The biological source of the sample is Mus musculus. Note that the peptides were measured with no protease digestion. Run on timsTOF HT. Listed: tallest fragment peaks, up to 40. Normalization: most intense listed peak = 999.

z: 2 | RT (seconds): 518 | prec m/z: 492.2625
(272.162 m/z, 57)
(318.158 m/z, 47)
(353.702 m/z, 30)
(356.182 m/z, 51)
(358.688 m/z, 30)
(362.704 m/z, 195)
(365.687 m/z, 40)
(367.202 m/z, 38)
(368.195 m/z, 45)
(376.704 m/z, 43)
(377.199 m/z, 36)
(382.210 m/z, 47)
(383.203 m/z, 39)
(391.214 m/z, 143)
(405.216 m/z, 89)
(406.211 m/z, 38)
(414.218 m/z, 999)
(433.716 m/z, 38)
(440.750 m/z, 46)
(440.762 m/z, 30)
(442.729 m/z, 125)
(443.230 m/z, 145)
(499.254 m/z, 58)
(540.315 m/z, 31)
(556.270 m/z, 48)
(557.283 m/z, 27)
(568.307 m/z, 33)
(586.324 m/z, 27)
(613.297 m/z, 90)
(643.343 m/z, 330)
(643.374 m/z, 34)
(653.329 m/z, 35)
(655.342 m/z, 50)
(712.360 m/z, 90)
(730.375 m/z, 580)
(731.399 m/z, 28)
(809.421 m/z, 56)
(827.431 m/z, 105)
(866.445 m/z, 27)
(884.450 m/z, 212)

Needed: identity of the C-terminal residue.
Residue: glycine (G).

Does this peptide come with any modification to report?
No, none to report.

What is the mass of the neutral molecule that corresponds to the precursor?
Mass (neutral) 982.510 Da, computed as (m/z − 1.00728) × 2.

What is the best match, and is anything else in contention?
VGPSGKEGPVG [99%]

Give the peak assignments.
- 272.162: y3
- 365.687: y8++
- 405.216: b9++
- 414.218: y9++
- 433.716: y10-H2O++
- 442.729: y10++
- 499.254: int(PSGKE)
- 568.307: y6-H2O
- 586.324: y6
- 643.343: y7
- 655.342: b7
- 712.360: b8
- 730.375: y8
- 809.421: b9
- 827.431: y9
- 866.445: y10-H2O
- 884.450: y10

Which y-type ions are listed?
y3, y6, y7, y8, y9 and y10.

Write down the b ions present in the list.
b7, b8 and b9.